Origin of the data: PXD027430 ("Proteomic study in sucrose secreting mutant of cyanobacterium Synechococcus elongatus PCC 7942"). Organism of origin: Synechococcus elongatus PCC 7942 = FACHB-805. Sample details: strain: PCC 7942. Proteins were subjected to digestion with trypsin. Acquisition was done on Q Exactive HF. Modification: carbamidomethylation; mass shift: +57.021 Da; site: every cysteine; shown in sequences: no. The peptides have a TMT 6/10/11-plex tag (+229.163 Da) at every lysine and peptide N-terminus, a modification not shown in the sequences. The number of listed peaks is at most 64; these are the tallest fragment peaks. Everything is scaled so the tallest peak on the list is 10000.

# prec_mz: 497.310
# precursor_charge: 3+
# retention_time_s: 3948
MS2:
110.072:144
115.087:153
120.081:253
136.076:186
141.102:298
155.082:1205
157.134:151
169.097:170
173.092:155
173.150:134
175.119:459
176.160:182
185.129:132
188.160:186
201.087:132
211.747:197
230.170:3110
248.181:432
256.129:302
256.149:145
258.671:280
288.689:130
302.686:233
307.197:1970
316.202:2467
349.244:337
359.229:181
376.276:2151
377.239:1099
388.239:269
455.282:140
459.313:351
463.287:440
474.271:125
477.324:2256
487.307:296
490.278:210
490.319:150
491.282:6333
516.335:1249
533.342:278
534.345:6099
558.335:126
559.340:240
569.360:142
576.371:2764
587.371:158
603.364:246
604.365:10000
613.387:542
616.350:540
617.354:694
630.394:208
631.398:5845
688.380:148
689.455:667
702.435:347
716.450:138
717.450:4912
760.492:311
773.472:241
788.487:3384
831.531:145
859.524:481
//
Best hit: FNLLAAPGTK - 0.99
Calculated mass: 1488.9070 Da; Explained intensity: 89%; Bonds covered: 9 of 9; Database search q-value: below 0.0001; Residues whose order the peaks leave open: none
Marked peaks: 376.276 (y1), 477.324 (y2), 534.345 (y3), 631.398 (y4), 316.202 (y4(2+)), 702.435 (y5), 773.472 (y6), 377.239 (b1), 491.282 (b2), 604.365 (b3), 717.450 (b4), 788.487 (b5), 859.524 (b6), 459.313 (y2-H2O), 516.335 (y3-H2O), 258.671 (y3-H2O(2+)), 613.387 (y4-H2O), 307.197 (y4-H2O(2+)), 349.244 (a1), 463.287 (a2), 576.371 (a3), 689.455 (a4), 760.492 (a5), 831.531 (a6), 141.102 (AP-CO internal), 155.082 (PG internal), 157.134 (LA-CO internal), 169.097 (AP internal), 185.129 (LA internal), 256.129 (PGT internal), 120.081 (immonium F), 230.170 (tag ion)